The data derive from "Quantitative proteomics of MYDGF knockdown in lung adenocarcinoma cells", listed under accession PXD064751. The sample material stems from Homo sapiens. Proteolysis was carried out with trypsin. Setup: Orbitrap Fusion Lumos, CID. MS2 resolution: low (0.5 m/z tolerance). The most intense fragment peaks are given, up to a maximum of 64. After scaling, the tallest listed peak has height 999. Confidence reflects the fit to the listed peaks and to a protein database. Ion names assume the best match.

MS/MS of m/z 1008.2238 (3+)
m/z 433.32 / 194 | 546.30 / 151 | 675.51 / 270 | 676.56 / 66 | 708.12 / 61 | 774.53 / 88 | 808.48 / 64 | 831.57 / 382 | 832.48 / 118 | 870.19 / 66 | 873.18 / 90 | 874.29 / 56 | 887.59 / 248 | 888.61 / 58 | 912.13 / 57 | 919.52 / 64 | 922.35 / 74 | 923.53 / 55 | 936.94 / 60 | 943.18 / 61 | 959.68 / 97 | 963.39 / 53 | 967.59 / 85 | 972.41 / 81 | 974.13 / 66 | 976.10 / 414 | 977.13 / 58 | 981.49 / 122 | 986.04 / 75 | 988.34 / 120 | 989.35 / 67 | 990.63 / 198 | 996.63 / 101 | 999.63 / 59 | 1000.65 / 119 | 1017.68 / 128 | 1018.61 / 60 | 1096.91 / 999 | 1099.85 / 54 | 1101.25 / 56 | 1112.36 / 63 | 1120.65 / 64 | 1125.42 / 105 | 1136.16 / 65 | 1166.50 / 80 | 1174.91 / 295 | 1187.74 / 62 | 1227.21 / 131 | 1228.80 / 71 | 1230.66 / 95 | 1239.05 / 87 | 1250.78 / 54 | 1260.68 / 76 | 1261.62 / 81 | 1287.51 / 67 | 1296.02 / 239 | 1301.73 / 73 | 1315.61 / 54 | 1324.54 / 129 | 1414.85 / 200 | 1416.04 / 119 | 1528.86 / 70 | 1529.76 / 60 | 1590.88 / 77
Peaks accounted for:
1096.91  b16²⁺
831.57  y6
1174.91  b18²⁺
675.51  y4
887.59  b6
1296.02  b20²⁺
1414.85  b10
433.32  y2
546.30  y3
1324.54  b21²⁺
1017.68  y7
1000.65  b7
1416.04  b10 isotope
832.48  y6 isotope
1125.42  y17²⁺ or b17²⁺
873.18  b13-H2O²⁺
774.53  y5 or b5
1239.05  b19²⁺
1590.88  y12-H2O
1260.68  y9
1301.73  b9
1528.86  b11
676.56  y4 isotope
808.48  b12²⁺
1529.76  b11 isotope
1018.61  y7 isotope
999.63  y7-H2O
888.61  b6 isotope
Call: [TMT6plex]-IFVQGIIWDINSFDQWGVELGK[TMT6plex] (confidence 99%)
PTMs: a TMT 6/10/11-plex tag on the N-terminus and a TMT 6/10/11-plex tag on K22; Elemental formula: C138[13C]8H218N30[15N]2O37; Intensity explained: 60%; Backbone bonds with an ion: 13 of 21; Taxon: Homo sapiens; Neutral mass: 3021.650 Da